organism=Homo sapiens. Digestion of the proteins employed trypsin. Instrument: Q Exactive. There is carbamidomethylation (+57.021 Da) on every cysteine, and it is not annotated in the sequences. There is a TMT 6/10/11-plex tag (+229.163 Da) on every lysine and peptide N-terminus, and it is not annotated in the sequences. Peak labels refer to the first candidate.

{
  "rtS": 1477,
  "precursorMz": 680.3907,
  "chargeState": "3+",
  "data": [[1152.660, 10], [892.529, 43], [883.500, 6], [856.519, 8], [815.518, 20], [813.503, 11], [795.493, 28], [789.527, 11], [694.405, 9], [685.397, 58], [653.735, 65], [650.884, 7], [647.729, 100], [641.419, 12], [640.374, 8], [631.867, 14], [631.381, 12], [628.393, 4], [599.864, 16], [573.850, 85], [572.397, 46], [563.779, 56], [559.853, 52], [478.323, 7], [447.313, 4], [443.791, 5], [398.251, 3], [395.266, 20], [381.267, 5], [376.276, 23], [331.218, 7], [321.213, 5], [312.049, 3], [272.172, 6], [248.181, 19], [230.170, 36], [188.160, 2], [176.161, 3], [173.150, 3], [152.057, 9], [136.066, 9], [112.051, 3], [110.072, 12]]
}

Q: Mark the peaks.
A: 376.276 [y1 +K] | 572.397 [y3 +PV] | 331.218 [b1 +T] | 789.527 [b3 +TK] | 395.266 [b3^2+] | 443.791 [b4^2+ +P] | 573.850 [b6^2+ +PY] | 650.884 [b8^2+ +PG] | 641.419 [y4-H3PO4] | 321.213 [y4-H3PO4^2+] | 795.493 [y6-H3PO4] | 398.251 [y6-H3PO4^2+] | 1152.660 [y9-H3PO4] | 685.397 [b9-H3PO4^2+] | 647.729 [parent-H3PO4^3+] | 230.170 [whole tag]

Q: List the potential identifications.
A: TTKPPYPGS[Phospho]PVK (very strong, 99%)

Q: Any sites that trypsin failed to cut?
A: Missed sites: 0.

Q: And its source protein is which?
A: MAP7 domain-containing protein 2 (MAP7D2, Q96T17), residues 307 to 318.